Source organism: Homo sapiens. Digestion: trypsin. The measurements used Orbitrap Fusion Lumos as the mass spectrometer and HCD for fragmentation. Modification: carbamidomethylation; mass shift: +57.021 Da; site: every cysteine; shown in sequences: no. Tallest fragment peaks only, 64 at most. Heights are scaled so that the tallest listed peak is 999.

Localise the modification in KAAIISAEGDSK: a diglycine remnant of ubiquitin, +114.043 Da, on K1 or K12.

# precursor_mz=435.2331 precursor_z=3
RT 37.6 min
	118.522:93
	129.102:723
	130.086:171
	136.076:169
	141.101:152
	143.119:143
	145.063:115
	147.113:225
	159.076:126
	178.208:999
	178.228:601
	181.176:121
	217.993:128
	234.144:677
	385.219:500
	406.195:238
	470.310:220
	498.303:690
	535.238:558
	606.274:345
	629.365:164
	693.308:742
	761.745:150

Supporting ion data: y2 at 234.144, b4 at 498.303 and y7 at 693.308. Fit: K1, not K12. Result: site K1, K(gg)AAIISAEGDSK.

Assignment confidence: firm, 99%
Peak assignments: {"y7": 693.308, "y1-H2O": 129.102, "b4": 498.303, "y2": 234.144, "y5": 535.238, "b3": 385.219, "y6": 606.274, "y4": 406.195, "y1": 147.113, "a4": 470.310, "y1-NH3": 130.086, "int. SA": 159.076}